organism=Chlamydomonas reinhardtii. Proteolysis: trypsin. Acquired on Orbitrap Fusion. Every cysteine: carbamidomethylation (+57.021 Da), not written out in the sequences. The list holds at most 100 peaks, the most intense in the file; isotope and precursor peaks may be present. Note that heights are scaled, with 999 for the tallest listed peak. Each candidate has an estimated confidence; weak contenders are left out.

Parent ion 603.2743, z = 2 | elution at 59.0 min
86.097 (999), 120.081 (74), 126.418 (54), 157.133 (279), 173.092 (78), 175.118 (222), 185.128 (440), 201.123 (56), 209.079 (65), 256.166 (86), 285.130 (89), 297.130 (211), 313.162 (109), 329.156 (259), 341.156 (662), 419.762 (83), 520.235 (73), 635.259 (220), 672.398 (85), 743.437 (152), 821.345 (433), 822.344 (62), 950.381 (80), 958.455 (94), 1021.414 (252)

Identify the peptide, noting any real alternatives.
1. LAAEWDETDR: secure, 99%

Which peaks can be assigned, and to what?
L/I immonium at 86.097 | a2 at 157.133 | y1 at 175.118 | b2 at 185.128 | b3 at 256.166 | y4 at 520.235 | y5 at 635.259 | y6 at 821.345 | y6 M+1 at 822.344 | y7 at 950.381 | y8 at 1021.414

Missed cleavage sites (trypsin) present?
No, none.

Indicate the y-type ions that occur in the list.
y1, y4, y5, y6, y7 and y8.